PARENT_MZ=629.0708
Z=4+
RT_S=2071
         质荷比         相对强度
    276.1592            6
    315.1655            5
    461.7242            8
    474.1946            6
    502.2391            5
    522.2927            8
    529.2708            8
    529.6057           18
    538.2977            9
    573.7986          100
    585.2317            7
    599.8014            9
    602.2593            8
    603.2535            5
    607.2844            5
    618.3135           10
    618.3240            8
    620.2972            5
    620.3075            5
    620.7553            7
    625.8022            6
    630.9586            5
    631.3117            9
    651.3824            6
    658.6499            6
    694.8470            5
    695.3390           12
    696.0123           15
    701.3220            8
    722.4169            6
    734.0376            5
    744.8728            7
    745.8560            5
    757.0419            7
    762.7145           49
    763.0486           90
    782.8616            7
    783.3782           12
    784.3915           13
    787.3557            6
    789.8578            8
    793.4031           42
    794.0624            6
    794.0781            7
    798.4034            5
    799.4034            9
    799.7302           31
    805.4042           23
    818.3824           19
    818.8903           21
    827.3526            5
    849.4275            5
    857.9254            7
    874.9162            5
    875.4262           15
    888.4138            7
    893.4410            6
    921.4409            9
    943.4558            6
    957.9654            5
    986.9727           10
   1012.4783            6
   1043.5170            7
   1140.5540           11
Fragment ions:
276.1592 y2
522.2927 y4
784.3915 y6
921.4409 y7
573.7986 y9 2+
631.3117 y10 2+
782.8616 y13 2+
818.3824 y14 2+
874.9162 y15 2+
943.4558 y16 2+
986.9727 y17 2+
1043.5170 y18 2+
696.0123 y18 3+
762.7145 y20 3+
805.4042 y21 3+
315.1655 b3
620.2972 y5-NH3
618.3135 b12-NH3 2+
763.0486 y20 3+ isotope
818.8903 y14 2+ isotope
What it could be: {"VQSILSHLATSDDPKHFDFVEK": 0.99}
Chemical formula: C113H173N29O36
Explained intensity: 53%
Bonds covered: 15 of 21
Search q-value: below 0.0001
Order taken from the database: T10-D12, P14-K15, F17-D18, F19-V20, E21-K22

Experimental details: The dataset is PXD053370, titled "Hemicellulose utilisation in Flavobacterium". The sample was prepared from Flavobacterium sp. F52. Proteolysis was carried out with trypsin. Tandem mass spectra were obtained on Orbitrap Fusion.